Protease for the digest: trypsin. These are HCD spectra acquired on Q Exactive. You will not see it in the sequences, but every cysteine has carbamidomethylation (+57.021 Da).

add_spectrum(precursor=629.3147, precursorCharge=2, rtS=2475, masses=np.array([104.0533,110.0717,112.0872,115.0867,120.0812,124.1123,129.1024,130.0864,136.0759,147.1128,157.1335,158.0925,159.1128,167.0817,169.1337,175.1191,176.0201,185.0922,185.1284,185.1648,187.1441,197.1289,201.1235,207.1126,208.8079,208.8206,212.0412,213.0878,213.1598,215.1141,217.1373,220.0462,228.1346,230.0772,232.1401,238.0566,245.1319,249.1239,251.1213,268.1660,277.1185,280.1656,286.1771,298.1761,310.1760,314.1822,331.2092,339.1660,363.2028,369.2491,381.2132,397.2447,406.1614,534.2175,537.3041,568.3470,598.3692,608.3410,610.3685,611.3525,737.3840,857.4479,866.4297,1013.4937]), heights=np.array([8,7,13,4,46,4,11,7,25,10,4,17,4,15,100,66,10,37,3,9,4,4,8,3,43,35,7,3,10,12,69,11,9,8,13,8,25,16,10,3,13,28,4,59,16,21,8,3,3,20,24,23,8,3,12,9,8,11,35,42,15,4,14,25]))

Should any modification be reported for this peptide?
No.

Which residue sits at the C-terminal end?
Lysine, written K.

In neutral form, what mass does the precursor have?
Evaluating 2 × (m/z − 1.00728) gives 1256.615 Da.

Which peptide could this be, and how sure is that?
LMFEEAGVAYK (0.99)

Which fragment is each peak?
y1 = 147.11, y2 = 310.18, y3 = 381.21, y5 = 537.30, y6 = 608.34, y7 = 737.38, y8 = 866.43, y9 = 1013.49, b2 = 245.13, y1-H2O = 129.10, y1-NH3 = 130.09, y3-H2O = 363.20, a2 = 217.14, int AGV = 228.13, int FEE = 406.16, Imm-M = 104.05, Imm-F = 120.08, Imm-Y = 136.08

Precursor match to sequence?
The calculated value is m/z 629.3128, and the resulting error is +3.0 ppm.

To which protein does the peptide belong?
Glutathione transferase (A0A1I8IWP2), residues 410 to 420; the same sequence is also encoded elsewhere (other genes: 3).